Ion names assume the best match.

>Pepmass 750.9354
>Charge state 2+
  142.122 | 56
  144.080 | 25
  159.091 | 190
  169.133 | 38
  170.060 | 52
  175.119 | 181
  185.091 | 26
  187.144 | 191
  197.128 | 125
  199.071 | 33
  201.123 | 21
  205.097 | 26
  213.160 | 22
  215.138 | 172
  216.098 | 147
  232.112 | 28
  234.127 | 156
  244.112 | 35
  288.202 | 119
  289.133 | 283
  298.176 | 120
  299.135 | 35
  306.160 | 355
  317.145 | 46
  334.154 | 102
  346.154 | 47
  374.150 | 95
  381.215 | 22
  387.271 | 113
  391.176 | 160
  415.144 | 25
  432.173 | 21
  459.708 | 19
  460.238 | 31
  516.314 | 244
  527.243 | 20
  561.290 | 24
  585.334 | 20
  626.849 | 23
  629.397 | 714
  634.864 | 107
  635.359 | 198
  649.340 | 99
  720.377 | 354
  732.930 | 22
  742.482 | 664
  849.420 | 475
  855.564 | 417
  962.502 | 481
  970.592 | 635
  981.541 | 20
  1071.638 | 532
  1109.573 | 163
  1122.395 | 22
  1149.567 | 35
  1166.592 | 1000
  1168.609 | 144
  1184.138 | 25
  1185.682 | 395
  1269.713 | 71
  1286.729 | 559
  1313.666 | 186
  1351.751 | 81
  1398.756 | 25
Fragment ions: 175.119 is y1 | 187.144 is a2 | 197.128 is b2-H2O | 213.160 is internal VL | 215.138 is b2 | 216.098 is internal TN | 288.202 is y2 | 298.176 is b3-H2O | 299.135 is internal TTN-H2O | 317.145 is internal TTN | 387.271 is y3 | 432.173 is internal TNTD | 516.314 is y4 | 629.397 is y5 | 634.864 is y11-H2O²⁺ | 635.359 is y11-NH3²⁺ | 742.482 is y6 | 855.564 is y7 | 970.592 is y8 | 1071.638 is y9 | 1185.682 is y10 | 1269.713 is y11-NH3 | 1286.729 is y11
Proposed sequence: LTTNTDLILEVLR (prob. 0.99)
Mods: none; Elemental formula: C66H117N17O22; Calculated mass: 1499.8559 Da; Explained intensity: 54%; Protein's organism: Mus musculus; Precursor neutral mass: 1499.856 Da

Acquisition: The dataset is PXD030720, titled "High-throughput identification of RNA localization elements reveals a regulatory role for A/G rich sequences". Sample species: Mus musculus. Conditions of this sample: material: RNA pull-down eluate from differentiated neuronal cell lysate; extract: desthiobiotinylated RNA affinity purification. Digestion of the proteins employed trypsin. What were the spectra measured on? Q Exactive HF. Fragment peaks have been charge-reduced to 1+ wherever their charge could be determined.